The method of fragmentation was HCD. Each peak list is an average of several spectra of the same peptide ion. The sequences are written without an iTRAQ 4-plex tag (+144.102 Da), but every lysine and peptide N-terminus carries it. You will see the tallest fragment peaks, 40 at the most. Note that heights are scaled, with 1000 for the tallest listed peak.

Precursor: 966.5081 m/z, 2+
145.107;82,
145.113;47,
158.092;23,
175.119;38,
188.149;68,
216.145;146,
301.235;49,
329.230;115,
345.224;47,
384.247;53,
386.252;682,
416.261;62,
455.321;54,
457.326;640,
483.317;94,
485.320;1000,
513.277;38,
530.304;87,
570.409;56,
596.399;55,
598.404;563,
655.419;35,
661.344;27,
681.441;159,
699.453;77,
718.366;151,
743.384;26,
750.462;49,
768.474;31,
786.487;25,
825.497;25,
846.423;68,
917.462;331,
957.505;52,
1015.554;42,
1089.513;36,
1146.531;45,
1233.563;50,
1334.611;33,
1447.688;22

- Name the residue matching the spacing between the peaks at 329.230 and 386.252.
  With a residue mass of 57.021, glycine (G) matches the gap of 57.022.

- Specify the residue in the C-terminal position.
  It is arginine (R).

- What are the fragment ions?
  175.12 -> y1 | 345.22 -> y3 | 416.26 -> y4 | 530.30 -> y5 | 661.34 -> y6 | 718.37 -> y7 | 846.42 -> y8 | 917.46 -> y9 | 1089.51 -> y11 | 1146.53 -> y12 | 1233.56 -> y13 | 1334.61 -> y14 | 1447.69 -> y15 | 216.15 -> b1 | 329.23 -> b2 | 386.25 -> b3 | 485.32 -> b4 | 598.40 -> b5 | 699.45 -> b6 | 786.49 -> b7 | 1015.55 -> b10 | 158.09 -> y1-17 | 513.28 -> y5-17 | 681.44 -> b6-18 | 768.47 -> b7-18 | 825.50 -> b8-18 | 188.15 -> a1 | 301.24 -> a2 | 457.33 -> a4 | 570.41 -> a5 | 957.51 -> precursor-18^2 | 145.11 -> tag ion

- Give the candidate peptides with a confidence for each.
  AIGVLTSGGDAQGMNAAVR (very strong, 99%)

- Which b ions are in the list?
  b1, b2, b3, b4, b5, b6, b7 and b10.

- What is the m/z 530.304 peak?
  What appears at m/z 530.304 is y5, namely the last 5 residues (NAAVR), charge 1+.